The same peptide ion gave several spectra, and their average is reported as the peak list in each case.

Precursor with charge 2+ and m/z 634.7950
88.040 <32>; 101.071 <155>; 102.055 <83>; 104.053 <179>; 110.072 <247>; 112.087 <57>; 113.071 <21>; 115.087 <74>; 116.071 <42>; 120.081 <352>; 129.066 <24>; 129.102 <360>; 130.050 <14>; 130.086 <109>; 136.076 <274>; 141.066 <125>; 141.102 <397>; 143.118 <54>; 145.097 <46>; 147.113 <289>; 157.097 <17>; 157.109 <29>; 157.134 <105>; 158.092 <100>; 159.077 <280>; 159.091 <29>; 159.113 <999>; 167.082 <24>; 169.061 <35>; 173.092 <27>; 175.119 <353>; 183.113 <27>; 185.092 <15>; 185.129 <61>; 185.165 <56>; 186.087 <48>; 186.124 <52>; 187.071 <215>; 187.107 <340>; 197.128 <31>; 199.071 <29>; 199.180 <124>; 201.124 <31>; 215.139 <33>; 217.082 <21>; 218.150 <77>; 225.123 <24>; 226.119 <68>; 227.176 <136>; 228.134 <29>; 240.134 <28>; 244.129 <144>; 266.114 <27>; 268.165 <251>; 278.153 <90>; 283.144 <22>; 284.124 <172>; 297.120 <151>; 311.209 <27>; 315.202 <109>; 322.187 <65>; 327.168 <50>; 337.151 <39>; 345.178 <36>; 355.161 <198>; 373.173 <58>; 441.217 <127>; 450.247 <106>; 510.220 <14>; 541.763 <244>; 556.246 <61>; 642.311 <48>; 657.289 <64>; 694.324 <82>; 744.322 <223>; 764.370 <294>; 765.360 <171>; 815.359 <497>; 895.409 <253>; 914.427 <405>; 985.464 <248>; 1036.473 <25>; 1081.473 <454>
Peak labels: 147.113 (y1 +K); 278.153 (y2 +M); 441.217 (y3 +Y); 556.246 (y4 +D); 657.289 (y5 +T); 744.322 (y6 +S); 815.359 (y7 +A); 914.427 (y8 +V); 985.464 (y9 +A); 541.763 (y10^2 +P); 187.071 (b2 +DA); 284.124 (b3 +P); 355.161 (b4 +A); 129.102 (y1-H2O); 130.086 (y1-NH3); 169.061 (b2-H2O); 266.114 (b3-H2O); 337.151 (b4-H2O); 88.040 (a1); 159.077 (a2); 327.168 (a4); 240.134 (int(APA)); 268.165 (int(PAV)); 104.053 (immonium M); 136.076 (immonium Y)
Proposed peptide: DAPAVASTDYMK
Probability correct: 99%
PTMs: none | Formula: C54H85N13O20S | Cleavages seen: 10 of 11 | From protein: Pyruvate dehydrogenase E1 component (aceE, P0AFG8) | Location: 795-806 | Taxon: Escherichia coli | Order not fixed by the main ion series: D1-A2

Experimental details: This one is from Escherichia coli. The spectra were recorded with HCD fragmentation.